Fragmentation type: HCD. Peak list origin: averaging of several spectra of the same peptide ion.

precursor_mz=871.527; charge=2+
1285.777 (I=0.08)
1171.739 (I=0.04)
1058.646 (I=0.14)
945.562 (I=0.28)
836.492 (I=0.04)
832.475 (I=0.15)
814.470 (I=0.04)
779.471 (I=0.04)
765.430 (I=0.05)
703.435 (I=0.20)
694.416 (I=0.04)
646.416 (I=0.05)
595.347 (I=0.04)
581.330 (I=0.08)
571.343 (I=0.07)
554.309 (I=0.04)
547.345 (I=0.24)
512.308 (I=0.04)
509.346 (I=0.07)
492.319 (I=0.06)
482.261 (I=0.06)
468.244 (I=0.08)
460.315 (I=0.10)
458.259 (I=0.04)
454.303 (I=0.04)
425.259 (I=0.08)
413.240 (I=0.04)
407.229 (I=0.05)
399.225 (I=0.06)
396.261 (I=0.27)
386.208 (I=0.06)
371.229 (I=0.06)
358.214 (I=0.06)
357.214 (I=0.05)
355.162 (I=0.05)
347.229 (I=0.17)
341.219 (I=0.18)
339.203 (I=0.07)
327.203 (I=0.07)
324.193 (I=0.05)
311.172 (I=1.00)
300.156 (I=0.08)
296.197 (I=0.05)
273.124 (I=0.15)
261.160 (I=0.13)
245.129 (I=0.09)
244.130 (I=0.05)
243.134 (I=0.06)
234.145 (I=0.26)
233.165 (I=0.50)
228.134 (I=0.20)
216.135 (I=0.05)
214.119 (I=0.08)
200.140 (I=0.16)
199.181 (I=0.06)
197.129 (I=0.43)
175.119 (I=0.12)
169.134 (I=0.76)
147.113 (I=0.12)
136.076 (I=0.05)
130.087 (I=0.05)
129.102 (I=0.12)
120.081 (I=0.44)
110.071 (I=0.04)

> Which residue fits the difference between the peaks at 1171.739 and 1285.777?
Here the gap is 114.038, a match for asparagine (N) with its residue mass of 114.043.

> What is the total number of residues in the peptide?
Its length is 16 residues.

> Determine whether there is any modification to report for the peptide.
Modifications to report: none.

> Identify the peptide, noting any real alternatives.
FIPVNLILEGVSLLSK, very strong, 99%

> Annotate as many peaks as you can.
imm. F	120.08
y1-H2O	129.10
y1-NH3	130.09
y1	147.11
y2-H2O	216.14
a2	233.17
y2	234.15
internal GVS	244.13
b2	261.16
internal LEG	300.16
internal PVN	311.17
internal VNL	327.20
internal NLI	341.22
y3	347.23
internal GVSL	357.21
b3	358.21
internal LEGV	399.23
internal ILEG	413.24
internal NLIL	454.30
y4	460.32
y5	547.35
y6	646.42
y7	703.44
y8-H2O	814.47
y8	832.48
y9	945.56
y10	1058.65
y11	1171.74
y12	1285.78

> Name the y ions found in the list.
y1, y2, y3, y4, y5, y6, y7, y8, y9, y10, y11 and y12.

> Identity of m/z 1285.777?
m/z 1285.777 is labelled y12, which refers to the last 12 residues (NLILEGVSLLSK), charge 1+.

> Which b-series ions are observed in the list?
b2 and b3.